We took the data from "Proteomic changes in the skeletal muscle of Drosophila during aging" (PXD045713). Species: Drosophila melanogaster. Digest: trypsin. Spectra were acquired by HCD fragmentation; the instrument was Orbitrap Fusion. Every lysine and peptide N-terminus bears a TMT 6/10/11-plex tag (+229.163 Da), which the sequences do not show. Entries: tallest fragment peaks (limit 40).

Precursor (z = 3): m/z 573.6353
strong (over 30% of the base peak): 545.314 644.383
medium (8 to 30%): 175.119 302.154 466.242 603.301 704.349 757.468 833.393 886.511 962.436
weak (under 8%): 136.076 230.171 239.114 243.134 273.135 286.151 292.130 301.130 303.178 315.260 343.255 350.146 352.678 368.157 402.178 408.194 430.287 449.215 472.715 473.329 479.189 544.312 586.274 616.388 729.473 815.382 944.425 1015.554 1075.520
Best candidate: ISDVLEETHYQR
Chance of being right: 0.99
Formula: C72[13C]4H120N19[15N]O25; Theoretical neutral mass: 1717.8838 Da; Error: +0.2 ppm; Explained intensity: 98%; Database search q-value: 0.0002; Protein: cGMP-dependent protein kinase, isozyme 2 forms cD4/T1/T3A/T3B (for, Q03043); Residues: 650-661; Protein's organism: Drosophila melanogaster; Measured neutral mass: 1717.884 Da; Order taken from the database: none
Peak identities:
imm Y	136.076
y1	175.119
tag ion	230.171
internal TH	239.114
internal LE	243.134
internal HY-CO	273.135
y2-NH3	286.151
internal YQ	292.130
internal HY	301.130
y4++	302.154
y2	303.178
a1	315.260
b1	343.255
internal ETH-H2O	350.146
y5++	352.678
internal ETH	368.157
internal THY	402.178
y6-H2O++	408.194
b2	430.287
y3-NH3	449.215
y3	466.242
y7-H2O++	472.715
b3	545.314
y4-NH3	586.274
y4	603.301
a4	616.388
b4	644.383
y5	704.349
a5	729.473
b5	757.468
y6-H2O	815.382
y6	833.393
b6	886.511
y7-H2O	944.425
y7	962.436
b7	1015.554
y8	1075.520